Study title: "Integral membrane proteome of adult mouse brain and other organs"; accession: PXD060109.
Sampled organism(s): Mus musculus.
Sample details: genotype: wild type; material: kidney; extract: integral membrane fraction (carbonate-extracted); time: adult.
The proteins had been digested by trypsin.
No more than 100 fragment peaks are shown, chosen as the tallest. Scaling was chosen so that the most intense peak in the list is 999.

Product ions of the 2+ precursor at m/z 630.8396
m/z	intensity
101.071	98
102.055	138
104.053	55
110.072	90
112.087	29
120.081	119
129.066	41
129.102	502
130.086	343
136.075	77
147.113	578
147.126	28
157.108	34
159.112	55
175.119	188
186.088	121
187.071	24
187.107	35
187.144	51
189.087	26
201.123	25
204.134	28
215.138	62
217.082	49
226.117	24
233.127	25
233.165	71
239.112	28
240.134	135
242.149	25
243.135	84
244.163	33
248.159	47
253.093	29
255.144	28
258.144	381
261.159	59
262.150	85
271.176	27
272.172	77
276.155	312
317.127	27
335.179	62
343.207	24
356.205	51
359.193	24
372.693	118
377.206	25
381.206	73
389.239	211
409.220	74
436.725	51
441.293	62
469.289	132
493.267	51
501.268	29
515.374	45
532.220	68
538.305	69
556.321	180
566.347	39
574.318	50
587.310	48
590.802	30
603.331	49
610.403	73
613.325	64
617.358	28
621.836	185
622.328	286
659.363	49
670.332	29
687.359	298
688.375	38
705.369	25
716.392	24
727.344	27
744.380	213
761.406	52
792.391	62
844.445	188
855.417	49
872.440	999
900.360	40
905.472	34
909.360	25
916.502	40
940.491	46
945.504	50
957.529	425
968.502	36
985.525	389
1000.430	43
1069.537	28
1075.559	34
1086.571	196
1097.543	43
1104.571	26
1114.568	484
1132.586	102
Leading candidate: RAQISMGQLEK 0.99
Modified residues: none | Chemical formula: C52H93N17O17S | Calculated mass: 1259.6656 Da | Error: -0.8 ppm | Explained intensity: 74% | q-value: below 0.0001 | Organism: Mus musculus | Precursor neutral mass: 1259.665 Da
Peak annotations: b8 872.440, y1 147.113, y1-H2O 129.102, b10 1114.568, a9 957.529, b9 985.525, y2-H2O 258.144, y1-NH3 130.086, y2 276.155, b6 687.359, precursor-NH3^2 622.328, b7 744.380, y3 389.239, y10-H2O 1086.571, a8 844.445, precursor-H2O^2 621.836, b5 556.321, imm E 102.055, b4 469.289, internal-GQ 186.088, b7^2 372.693, imm Q 101.071, internal-LE 243.135, b5-H2O 538.305, y7 792.391, a4 441.293, internal-LE-CO 215.138, b6-H2O^2 335.179, imm M 104.053, b9^2 493.267, b3 356.205, b8^2 436.725, y5 574.318, a6 659.363, b8-NH3 855.417, b10-NH3 1097.543, b9-NH3 968.502, y8 905.472, b6-NH3 670.332, imm R-NH3 112.087, internal-MGQ 317.127, y10 1104.571, internal-QI 242.149, internal-IS 201.123, a7 716.392